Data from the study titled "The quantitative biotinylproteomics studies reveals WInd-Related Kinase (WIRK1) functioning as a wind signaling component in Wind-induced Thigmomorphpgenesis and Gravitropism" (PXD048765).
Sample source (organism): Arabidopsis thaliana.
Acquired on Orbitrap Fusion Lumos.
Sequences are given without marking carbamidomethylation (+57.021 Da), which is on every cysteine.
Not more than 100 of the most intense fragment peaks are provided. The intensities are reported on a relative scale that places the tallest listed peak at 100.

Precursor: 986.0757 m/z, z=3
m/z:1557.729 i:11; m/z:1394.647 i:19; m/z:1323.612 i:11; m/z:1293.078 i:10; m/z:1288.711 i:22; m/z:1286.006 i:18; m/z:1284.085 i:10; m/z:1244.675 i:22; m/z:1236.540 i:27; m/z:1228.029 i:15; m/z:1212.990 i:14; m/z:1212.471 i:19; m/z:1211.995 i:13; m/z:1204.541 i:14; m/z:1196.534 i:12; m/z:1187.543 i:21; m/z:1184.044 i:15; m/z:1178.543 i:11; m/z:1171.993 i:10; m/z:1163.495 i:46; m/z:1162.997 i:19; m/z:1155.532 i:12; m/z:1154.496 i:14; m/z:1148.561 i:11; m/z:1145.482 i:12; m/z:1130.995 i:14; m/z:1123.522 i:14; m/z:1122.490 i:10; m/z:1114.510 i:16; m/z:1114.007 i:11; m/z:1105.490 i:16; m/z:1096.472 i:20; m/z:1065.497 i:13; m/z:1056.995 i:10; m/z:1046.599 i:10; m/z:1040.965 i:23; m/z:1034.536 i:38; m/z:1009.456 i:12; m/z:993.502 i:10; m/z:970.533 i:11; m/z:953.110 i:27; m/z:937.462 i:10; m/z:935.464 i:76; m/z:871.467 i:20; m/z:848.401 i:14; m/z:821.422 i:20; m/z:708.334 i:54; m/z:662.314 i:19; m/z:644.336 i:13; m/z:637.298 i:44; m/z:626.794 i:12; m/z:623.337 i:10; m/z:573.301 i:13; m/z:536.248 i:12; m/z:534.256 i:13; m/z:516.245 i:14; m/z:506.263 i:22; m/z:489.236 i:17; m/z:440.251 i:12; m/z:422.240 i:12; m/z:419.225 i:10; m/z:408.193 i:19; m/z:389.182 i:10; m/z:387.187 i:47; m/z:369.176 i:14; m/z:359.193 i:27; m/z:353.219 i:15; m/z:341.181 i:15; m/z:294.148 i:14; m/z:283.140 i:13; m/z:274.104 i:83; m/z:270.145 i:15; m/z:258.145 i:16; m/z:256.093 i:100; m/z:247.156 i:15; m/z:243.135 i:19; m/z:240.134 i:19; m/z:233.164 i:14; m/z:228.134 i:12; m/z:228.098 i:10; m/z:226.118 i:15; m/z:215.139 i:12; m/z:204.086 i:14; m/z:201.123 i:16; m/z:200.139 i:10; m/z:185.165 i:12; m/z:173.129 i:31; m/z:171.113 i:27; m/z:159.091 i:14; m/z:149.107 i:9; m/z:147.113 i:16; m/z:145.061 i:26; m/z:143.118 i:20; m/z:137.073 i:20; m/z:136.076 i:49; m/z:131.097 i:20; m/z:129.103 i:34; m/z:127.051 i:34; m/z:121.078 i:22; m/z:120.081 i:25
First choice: GSELFDES[Phospho]NSDHFS[Phospho]PIVNLATQNM[Oxidation]K (toss-up) or GSELFDESNS[Phospho]DHFS[Phospho]PIVNLATQNM[Oxidation]K (toss-up)
Precursor neutral mass: 2955.205 Da
Peak identities (best match): 147.113: y1; 294.148: y2; 408.193: y3; 536.248: y4; 637.298: y5; 708.334: y6; 821.422: y7; 935.464: y8; 1034.536: y9; 1244.675: y11; 848.401: y14++; 1211.995: y20++; 145.061: b2; 274.104: b3; 387.187: b4; 534.256: b5; 129.103: y1-H2O; 573.301: y5-CH4SO; 644.336: y6-CH4SO; 871.467: y8-CH4SO; 970.533: y9-CH4SO; 1394.647: y12-NH3; 1040.965: y18-H3PO4++; 1105.490: y19-H3PO4++; 1145.482: y19-H2O++; 1162.997: y20-H3PO4++; 1236.540: y21-H3PO4++; 1293.078: y22-H3PO4++; 127.051: b2-H2O; 256.093: b3-H2O; 369.176: b4-H2O; 516.245: b5-H2O; 359.193: a4; 506.263: a5; 200.139: internal NL-CO; 215.139: internal EL-CO; 228.134: internal NL; 243.135: internal EL; 120.081: imm(F); 1163.495: y20-H3PO4++ 13C